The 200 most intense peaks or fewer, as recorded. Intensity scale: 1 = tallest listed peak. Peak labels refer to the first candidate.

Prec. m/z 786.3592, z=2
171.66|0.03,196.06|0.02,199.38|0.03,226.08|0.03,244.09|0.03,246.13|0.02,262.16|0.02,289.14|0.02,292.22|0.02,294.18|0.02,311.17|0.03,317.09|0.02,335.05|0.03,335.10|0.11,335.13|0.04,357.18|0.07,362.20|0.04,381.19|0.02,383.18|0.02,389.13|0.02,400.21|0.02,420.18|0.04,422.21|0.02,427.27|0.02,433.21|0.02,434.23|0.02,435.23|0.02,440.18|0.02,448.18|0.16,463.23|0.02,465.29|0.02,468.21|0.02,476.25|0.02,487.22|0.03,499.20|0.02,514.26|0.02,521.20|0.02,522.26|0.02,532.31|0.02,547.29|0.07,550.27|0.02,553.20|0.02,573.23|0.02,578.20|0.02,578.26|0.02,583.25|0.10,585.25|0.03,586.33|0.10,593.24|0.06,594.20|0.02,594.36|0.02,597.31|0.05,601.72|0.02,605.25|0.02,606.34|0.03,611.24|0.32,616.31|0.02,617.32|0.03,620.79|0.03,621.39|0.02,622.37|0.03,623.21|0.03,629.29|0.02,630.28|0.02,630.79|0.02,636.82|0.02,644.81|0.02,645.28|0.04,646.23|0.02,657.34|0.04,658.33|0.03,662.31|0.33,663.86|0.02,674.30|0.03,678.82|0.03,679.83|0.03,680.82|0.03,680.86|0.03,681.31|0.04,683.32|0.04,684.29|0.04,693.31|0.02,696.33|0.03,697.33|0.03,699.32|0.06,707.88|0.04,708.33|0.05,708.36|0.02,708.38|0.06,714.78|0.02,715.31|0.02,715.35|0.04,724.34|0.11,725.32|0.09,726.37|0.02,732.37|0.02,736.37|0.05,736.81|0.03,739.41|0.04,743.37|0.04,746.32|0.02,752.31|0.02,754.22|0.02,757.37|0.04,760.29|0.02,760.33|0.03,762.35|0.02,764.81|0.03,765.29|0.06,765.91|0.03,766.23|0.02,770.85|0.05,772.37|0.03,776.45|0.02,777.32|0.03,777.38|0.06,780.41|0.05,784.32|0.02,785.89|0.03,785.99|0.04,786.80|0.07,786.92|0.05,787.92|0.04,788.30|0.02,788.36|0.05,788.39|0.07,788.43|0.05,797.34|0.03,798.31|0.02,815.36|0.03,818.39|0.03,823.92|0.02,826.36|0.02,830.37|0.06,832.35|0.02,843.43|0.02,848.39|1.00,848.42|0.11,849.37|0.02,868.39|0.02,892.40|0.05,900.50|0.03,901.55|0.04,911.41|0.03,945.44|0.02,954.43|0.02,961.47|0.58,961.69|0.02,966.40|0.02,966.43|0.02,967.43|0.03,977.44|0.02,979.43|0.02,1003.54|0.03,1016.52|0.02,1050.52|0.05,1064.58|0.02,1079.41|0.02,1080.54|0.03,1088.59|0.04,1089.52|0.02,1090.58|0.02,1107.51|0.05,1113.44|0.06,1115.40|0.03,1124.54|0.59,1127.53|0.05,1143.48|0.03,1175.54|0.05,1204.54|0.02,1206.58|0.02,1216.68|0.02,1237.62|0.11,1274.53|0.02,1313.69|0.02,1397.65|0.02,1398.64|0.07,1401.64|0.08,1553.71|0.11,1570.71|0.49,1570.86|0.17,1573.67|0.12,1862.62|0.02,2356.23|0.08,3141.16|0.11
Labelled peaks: y3 +TNK = 362.20 | y4 +N = 476.25 | y5 +A = 547.29 | y6 +D = 662.31 | y7 +W = 848.39 | y8 +L = 961.47 | y9 +Y = 1124.54 | y10 +I = 1237.62 | y11 +C[+57.0215] = 1397.65 | y11++ = 699.32 | b3 +SSC[+57.0215] = 335.10 | b4 +I = 448.18 | b5 +Y = 611.24 | b6 +L = 724.34 | y6-NH3 = 645.28 | y7-H2O = 830.37 | y9-NH3 = 1107.51 | b3-H2O = 317.09 | b5-H2O = 593.24 | b7-H2O = 892.40 | a5 = 583.25 | a6 = 696.33 | internal YLW = 463.23 | internal C[+57.0215]IYL = 550.27 | internal YLWD = 578.26 | a6 13C = 697.33
Leading candidate: SSC[+57.0215]IYLWDANTNK
P(correct): 99%
Modified residues: carbamidomethylation on C3; Molecular formula: C68H102N18O23S; Explained intensity: 41%; Bonds covered: 9 of 12; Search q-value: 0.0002; Protein: WD repeat-containing protein 19 (Wdr19, Q3UGF1); Protein's organism: Mus musculus; Precursor neutral mass: 1570.704 Da; Order not fixed by the main ion series: T11-K13

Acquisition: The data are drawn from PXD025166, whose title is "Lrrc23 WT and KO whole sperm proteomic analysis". The origin of the sample is Mus musculus. Sample details: material: sperm; genotype: wild type; extract: urea lysate, trypsin digest. Proteolysis: trypsin. Mass spectrometer used: timsTOF Pro.